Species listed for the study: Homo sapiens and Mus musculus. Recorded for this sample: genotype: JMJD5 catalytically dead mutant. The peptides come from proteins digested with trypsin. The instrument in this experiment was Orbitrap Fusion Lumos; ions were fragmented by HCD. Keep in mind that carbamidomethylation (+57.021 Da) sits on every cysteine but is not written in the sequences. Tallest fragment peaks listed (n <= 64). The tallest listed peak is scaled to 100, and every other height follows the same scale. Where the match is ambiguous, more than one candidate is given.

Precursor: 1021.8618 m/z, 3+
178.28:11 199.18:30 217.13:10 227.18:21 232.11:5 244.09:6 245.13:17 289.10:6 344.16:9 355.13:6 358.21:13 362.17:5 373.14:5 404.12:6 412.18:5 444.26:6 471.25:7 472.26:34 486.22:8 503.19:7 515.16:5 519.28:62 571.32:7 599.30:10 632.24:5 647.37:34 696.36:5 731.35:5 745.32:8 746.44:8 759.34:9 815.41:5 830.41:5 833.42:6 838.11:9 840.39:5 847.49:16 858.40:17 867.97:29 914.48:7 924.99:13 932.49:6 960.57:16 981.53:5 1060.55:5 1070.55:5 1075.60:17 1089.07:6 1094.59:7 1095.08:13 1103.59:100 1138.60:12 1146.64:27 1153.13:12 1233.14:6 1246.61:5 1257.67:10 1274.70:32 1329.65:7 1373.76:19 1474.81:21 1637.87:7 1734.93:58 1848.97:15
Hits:
1. LLEDGACVPFLNPYTVQADLTVKPSTSK | high, 99%
Mods: only the fixed ones
Monoisotopic mass: 3062.5634 Da
Taxon: Homo sapiens
Residues whose order the peaks leave open: E3-D4, G5-A6, P9-F10, P24-K28
Assigned peaks: 199.18 [a2], 217.13 [int. PF-CO], 227.18 [b2], 244.09 [int. DGA], 245.13 [int. PF], 289.10 [int. GAC], 344.16 [int. PYT-H2O], 358.21 [int. PFL], 362.17 [int. PYT], 373.14 [int. EDGA], 404.12 [int. DGAC], 471.25 [b4], 472.26 [int. PFLN], 519.28 [y5], 599.30 [b6], 647.37 [y6], 746.44 [y7], 759.34 [b7], 830.41 [a8], 840.39 [b8-H2O], 847.49 [y8], 858.40 [b8], 867.97 [y16^2], 924.99 [y17^2], 960.57 [y9], 981.53 [y18^2], 1075.60 [y10], 1094.59 [y20-H2O^2], 1095.08 [y20-NH3^2], 1103.59 [y20^2], 1146.64 [y11], 1153.13 [y21^2], 1233.14 [y22^2], 1257.67 [y12-NH3], 1274.70 [y12], 1329.65 [b12], 1373.76 [y13], 1474.81 [y14], 1637.87 [y15], 1734.93 [y16], 1848.97 [y17]